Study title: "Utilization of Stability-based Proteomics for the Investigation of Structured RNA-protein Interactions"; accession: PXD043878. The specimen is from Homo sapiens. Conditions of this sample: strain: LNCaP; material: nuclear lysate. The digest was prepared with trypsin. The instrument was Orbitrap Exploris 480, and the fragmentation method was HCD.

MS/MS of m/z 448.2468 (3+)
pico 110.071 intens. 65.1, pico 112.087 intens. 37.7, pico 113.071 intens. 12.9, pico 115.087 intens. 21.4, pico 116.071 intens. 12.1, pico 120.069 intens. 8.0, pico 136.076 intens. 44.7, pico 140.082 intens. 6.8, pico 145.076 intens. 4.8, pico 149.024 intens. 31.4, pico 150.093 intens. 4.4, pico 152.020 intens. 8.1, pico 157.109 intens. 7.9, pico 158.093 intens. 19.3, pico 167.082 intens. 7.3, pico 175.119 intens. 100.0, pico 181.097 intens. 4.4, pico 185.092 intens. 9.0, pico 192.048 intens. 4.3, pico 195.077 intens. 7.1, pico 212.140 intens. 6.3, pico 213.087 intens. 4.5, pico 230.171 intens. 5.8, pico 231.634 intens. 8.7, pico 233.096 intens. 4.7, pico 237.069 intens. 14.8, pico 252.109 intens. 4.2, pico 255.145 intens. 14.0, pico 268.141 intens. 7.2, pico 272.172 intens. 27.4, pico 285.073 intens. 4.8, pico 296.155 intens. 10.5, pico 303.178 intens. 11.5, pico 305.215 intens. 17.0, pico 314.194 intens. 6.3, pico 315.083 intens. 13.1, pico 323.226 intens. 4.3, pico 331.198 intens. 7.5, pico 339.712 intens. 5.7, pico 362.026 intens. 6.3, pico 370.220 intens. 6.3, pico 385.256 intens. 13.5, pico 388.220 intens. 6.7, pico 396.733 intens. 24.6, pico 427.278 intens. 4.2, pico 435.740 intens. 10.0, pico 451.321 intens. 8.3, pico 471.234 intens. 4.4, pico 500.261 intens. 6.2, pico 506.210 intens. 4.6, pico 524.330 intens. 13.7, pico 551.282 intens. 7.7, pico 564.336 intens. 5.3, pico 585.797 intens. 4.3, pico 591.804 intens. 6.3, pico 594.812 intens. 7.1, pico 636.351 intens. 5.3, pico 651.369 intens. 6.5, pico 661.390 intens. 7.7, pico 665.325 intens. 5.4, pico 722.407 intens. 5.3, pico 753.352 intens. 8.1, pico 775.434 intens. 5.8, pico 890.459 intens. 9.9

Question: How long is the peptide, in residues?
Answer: Peptide length = 8 residues.

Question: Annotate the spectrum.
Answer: y1 +R 175.119; y2 +P 272.172; y3 +I 385.256; y5++ +HR 339.712; y6++ +N 396.733; b2 +(tmtpro)-MD 551.282; b3 +N 665.325; y1-H2O 157.109; y1-NH3 158.093; y2-NH3 255.145; y4-NH3 524.330; y5-NH3 661.390; y5-NH3++ 331.198; y6-NH3 775.434; y6-NH3++ 388.220; y7-NH3 890.459; b5-NH3++ 471.234; NH internal 252.109; imm H 110.071; imm R-NH3 112.087; cleaved tag 305.215

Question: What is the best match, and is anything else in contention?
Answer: (tmtpro)-MDNHRIPR (confidence 99%)

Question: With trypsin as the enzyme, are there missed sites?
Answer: 1 missed, following R5.

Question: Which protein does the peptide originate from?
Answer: Peroxisomal acyl-coenzyme A oxidase 1 (ACOX1, Q15067), residues 242 to 249.

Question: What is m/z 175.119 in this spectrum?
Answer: m/z 175.119 represents y1, namely the last residue (R), charge 1+.